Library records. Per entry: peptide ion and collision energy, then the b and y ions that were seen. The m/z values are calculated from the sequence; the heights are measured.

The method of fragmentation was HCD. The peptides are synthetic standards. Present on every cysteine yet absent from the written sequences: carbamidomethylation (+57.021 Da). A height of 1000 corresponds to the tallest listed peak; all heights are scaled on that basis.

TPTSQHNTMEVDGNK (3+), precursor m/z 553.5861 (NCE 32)
147.113 / 185 = y1
199.108 / 462 = b2
261.156 / 81 = y2
266.640 / 29 = y5^2+
300.155 / 40 = b3
318.177 / 551 = y3
326.656 / 89 = b6^2+
383.678 / 458 = b7^2+
433.204 / 353 = y4
434.201 / 368 = b8^2+
499.722 / 88 = b9^2+
515.246 / 46 = b5
532.273 / 355 = y5
564.243 / 156 = b10^2+
572.756 / 285 = y10^2+
636.786 / 45 = y11^2+
652.305 / 87 = b6
661.315 / 578 = y6
671.291 / 141 = b12^2+
680.302 / 354 = y12^2+
699.801 / 33 = b13^2+
730.825 / 1000 = y13^2+
766.348 / 64 = b7
779.352 / 417 = y14^2+
792.356 / 384 = y7
867.396 / 50 = b8
893.403 / 301 = y8
1007.446 / 233 = y9
1127.479 / 87 = b10
1144.505 / 116 = y10

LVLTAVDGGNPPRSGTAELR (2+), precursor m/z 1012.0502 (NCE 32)
175.119 / 124 = y1
213.160 / 51 = b2
288.203 / 246 = y2
326.244 / 20 = b3
427.292 / 22 = b4
498.329 / 33 = b5
542.299 / 86 = y10^2+
656.342 / 1000 = y13^2+
733.384 / 36 = y7
905.974 / 19 = y18^2+
940.510 / 24 = b10
955.508 / 24 = y19^2+
1083.591 / 29 = y10
1290.716 / 20 = b13
1311.676 / 31 = y13
1735.897 / 62 = b18
1848.981 / 27 = b19

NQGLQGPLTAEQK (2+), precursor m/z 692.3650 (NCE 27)
147.113 / 60 = y1
243.109 / 653 = b2
275.171 / 79 = y2
300.130 / 490 = b3
404.214 / 72 = y3
413.214 / 277 = b4
475.251 / 144 = y4
486.261 / 37 = y9^2+
541.273 / 132 = b5
542.803 / 20 = y10^2+
576.299 / 166 = y5
598.294 / 39 = b6
635.344 / 124 = y12^2+
786.436 / 295 = y7
808.431 / 32 = b8
843.457 / 1000 = y8
971.516 / 502 = y9
1084.600 / 150 = y10
1109.559 / 38 = b11
1141.621 / 808 = y11
1237.617 / 29 = b12

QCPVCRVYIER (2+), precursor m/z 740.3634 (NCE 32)
175.119 / 1000 = y1
289.096 / 314 = b2
580.309 / 172 = y4
596.319 / 288 = y9^2+
676.334 / 209 = y10^2+
679.377 / 169 = y5
1305.608 / 379 = b10

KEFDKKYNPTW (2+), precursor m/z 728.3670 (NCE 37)
205.097 / 621 = y1
258.145 / 295 = b2
306.145 / 1000 = y2
403.198 / 955 = y3
405.213 / 244 = b3
470.250 / 121 = b7^2+
520.240 / 625 = b4
527.272 / 99 = b8^2+
575.798 / 214 = b9^2+
626.322 / 261 = b10^2+
648.335 / 636 = b5
776.430 / 210 = b6
808.399 / 251 = y6
936.494 / 222 = y7
939.493 / 329 = b7
1051.521 / 161 = y8
1053.536 / 593 = b8
1198.589 / 215 = y9

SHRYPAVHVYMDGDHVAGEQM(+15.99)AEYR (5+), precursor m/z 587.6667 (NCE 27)
175.119 / 98 = y1
269.635 / 39 = y4^2+
321.161 / 35 = b5^2+
338.182 / 481 = y2
343.152 / 105 = y5^2+
406.214 / 22 = b7^2+
467.225 / 535 = y3
474.744 / 291 = b8^2+
524.278 / 245 = b9^2+
538.262 / 1000 = y4
544.263 / 42 = b4
589.267 / 272 = b15^3+
605.809 / 94 = b10^2+
622.290 / 181 = b16^3+
645.969 / 130 = b17^3+
664.976 / 360 = b18^3+
671.330 / 44 = b11^2+
685.297 / 203 = y5
707.990 / 821 = b19^3+
712.353 / 43 = b6
728.843 / 98 = b12^2+
750.676 / 407 = b20^3+
799.688 / 53 = b21^3+
811.421 / 92 = b7
814.867 / 115 = b14^2+
883.397 / 63 = b15^2+

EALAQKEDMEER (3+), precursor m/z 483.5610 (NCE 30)
175.119 / 305 = y1
201.087 / 177 = b2
282.626 / 12 = y4^2+
304.162 / 422 = y2
314.171 / 7 = b3
433.204 / 353 = y3
468.708 / 623 = y7^2+
532.737 / 144 = y8^2+
564.245 / 434 = y4
568.256 / 1000 = y9^2+
573.261 / 16 = b10^2+
624.798 / 389 = y10^2+
660.317 / 68 = y11^2+
679.272 / 499 = y5
808.314 / 707 = y6
936.409 / 462 = y7
1064.468 / 38 = y8
1135.505 / 12 = y9

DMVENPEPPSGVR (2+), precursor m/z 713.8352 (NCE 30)
175.119 / 34 = y1
247.075 / 438 = b2
306.677 / 102 = y6^2+
331.209 / 11 = y3
346.143 / 184 = b3
418.241 / 7 = y4
419.725 / 71 = y8^2+
475.186 / 90 = b4
476.746 / 28 = y9^2+
515.294 / 62 = y5
589.229 / 31 = b5
612.346 / 886 = y6
741.389 / 65 = y7
838.442 / 1000 = y8
952.485 / 298 = y9
1081.527 / 217 = y10
1180.596 / 24 = y11

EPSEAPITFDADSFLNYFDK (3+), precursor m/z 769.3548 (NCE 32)
147.113 / 1000 = y1
262.140 / 464 = y2
409.208 / 516 = y3
514.214 / 419 = b5
572.271 / 420 = y4
686.314 / 698 = y5
724.351 / 518 = b7
799.398 / 976 = y6
825.399 / 441 = b8
946.467 / 516 = y7
1033.499 / 598 = y8
1087.494 / 198 = b10
1148.526 / 648 = y9
1219.563 / 302 = y10
1334.590 / 214 = y11